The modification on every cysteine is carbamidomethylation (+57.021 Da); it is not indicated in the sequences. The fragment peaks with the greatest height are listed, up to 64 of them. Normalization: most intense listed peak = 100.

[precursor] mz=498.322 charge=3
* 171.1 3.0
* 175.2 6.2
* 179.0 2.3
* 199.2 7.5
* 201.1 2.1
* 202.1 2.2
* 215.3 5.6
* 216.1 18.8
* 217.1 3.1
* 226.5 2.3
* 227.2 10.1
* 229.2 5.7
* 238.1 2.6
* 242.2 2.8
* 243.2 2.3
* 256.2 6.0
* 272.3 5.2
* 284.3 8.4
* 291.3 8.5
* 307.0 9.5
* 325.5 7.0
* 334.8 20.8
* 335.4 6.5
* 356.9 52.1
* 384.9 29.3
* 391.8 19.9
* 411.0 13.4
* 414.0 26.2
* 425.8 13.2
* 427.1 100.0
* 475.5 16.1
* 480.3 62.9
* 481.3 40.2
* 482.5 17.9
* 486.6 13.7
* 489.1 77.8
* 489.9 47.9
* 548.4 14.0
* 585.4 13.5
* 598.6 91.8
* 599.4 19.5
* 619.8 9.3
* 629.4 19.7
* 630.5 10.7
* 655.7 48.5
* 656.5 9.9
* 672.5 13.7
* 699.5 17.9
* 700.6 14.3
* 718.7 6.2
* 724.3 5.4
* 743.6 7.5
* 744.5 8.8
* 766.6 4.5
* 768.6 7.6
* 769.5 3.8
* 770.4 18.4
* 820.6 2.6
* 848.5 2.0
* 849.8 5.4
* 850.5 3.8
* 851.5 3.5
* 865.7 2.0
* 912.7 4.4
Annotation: 480.3 b4, 175.2 y1, 272.3 y2, 242.2 a2
Rank 1: RLLPM(+15.99)LRLVIPR
Posterior probability: 90%
PTMs: oxidation on M5; Monoisotopic mass: 1491.9436 Da; Share of listed intensity explained: 7%; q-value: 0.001; Organism: Homo sapiens; Residues whose order the peaks leave open: R1-P4, M5-I10

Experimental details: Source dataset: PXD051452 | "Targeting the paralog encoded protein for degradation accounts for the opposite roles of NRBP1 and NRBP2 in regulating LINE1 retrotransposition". The biological material was derived from Homo sapiens. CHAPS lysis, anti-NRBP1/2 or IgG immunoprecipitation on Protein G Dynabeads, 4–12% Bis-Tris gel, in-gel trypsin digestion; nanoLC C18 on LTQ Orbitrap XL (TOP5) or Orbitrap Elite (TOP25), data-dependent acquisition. Recorded for this sample: strain: MCF-7; material: cells; extract: immunoprecipitate, in-gel trypsin digest. The proteins underwent trypsin digestion. Fragment tolerance: 0.5 m/z.